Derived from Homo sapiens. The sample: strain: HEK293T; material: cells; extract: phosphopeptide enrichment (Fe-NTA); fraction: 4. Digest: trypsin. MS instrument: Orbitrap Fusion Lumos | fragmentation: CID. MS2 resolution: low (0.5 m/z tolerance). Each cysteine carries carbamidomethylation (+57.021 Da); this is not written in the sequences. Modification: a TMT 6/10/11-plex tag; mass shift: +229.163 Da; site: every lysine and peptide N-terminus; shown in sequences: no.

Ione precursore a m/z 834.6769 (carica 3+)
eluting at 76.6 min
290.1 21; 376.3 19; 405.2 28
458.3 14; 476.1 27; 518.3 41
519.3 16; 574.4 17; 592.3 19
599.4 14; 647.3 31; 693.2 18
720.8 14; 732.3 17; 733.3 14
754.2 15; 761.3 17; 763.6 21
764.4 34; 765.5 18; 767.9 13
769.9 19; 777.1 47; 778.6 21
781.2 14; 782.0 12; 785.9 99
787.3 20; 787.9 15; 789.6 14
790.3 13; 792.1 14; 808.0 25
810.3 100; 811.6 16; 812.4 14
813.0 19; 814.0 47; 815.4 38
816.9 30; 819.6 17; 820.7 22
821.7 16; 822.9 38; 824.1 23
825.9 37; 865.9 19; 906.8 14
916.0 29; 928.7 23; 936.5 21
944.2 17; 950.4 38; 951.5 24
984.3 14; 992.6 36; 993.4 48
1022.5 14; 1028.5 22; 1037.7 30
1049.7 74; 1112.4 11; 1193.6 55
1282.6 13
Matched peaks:
290.1: y2 +DR
405.2: y3 +D
518.3: y4 +I
647.3: y5 +E
810.3: y6 +Y
777.1: y12++
592.3: b3 +NTF
764.4: b5 +TA
950.4: b6 +W
789.6: b11++
928.7: b13++ +DY
1049.7: b15++ +EI
767.9: y12-H2O++
574.4: b3-H2O
519.3: y4 13C
765.5: b5 13C
951.5: b6 13C
Sequence: NTFTAWSDEES[+79.9663]DYEIDDR (prob. 95%)
Mods: phosphorylation on S11 | Chemical formula: C101[13C]4H150N24[15N]O44P | Error: -0.9 ppm | Explained intensity: 34% | Cleavages seen: 9 of 17 | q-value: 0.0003 | Protein: La-related protein 1 (LARP1, Q6PKG0)